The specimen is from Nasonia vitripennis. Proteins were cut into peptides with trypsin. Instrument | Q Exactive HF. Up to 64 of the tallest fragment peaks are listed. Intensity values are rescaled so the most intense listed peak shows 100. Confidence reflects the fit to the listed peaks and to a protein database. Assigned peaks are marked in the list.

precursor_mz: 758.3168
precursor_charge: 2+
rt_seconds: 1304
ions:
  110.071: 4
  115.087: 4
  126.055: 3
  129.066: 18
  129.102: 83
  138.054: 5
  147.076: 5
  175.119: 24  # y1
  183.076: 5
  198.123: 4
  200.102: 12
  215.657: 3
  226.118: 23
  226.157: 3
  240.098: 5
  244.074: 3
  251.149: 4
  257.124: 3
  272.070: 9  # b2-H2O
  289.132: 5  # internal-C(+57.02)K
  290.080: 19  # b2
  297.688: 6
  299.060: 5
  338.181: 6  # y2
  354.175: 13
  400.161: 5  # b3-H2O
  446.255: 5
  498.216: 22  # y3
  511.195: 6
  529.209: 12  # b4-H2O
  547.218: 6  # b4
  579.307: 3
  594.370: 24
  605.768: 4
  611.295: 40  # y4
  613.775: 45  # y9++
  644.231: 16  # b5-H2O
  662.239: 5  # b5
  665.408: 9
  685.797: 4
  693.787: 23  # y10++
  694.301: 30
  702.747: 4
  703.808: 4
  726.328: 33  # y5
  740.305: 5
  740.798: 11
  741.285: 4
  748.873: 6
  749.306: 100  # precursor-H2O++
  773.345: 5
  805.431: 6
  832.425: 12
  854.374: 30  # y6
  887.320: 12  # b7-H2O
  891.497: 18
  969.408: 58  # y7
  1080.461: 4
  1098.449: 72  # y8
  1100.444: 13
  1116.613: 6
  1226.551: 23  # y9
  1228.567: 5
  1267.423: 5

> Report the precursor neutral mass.
The m/z less the proton mass (1.00728), all multiplied by 2, is 1514.619 Da.

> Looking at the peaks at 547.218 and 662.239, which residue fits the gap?
Measured gap 115.021 versus residue mass 115.027: a match to aspartate (D).

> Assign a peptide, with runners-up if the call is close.
EC(+57.02)KEDQDLC(+57.02)YR
Posterior probability: 0.99
Lower-ranked matches: none found